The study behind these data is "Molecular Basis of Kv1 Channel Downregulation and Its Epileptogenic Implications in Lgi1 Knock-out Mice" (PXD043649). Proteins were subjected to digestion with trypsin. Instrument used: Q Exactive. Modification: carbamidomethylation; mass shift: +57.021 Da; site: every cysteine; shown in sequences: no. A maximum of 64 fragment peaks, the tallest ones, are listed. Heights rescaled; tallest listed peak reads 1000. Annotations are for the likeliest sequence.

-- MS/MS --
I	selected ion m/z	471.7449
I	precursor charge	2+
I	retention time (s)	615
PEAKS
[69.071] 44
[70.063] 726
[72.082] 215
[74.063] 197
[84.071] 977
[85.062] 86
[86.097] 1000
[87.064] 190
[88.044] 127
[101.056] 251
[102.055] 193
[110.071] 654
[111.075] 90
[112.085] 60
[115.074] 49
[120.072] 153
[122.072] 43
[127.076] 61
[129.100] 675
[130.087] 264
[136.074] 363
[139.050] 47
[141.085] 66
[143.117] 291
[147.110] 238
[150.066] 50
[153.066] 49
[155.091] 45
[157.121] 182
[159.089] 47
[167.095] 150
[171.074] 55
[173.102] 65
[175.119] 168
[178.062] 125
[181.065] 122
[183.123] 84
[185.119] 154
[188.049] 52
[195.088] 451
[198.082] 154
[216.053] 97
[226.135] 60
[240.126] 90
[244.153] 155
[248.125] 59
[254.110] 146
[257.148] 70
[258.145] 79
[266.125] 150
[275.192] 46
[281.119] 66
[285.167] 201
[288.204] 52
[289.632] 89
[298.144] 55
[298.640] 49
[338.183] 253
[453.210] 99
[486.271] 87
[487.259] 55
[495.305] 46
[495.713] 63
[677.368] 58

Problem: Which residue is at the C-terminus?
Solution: Lysine (K)

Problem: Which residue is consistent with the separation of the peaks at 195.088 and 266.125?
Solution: Observed 71.037, residue mass 71.037, matched to alanine (A).

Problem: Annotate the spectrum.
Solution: y1 +K at 147.110; y6 at 677.368; b2 +GH at 195.088; b3 +A at 266.125; b6++ +PTN at 289.632; y1-NH3 at 130.087; a2 at 167.095; immonium P at 70.063; immonium H at 110.071; immonium H isotope at 111.075

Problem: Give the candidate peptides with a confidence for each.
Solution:
* GHAPTNFAK: 90%

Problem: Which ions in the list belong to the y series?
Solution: y1 and y6.

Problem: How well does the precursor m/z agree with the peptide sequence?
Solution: m/z calculated: 471.7432. Resulting error: +3.5 ppm.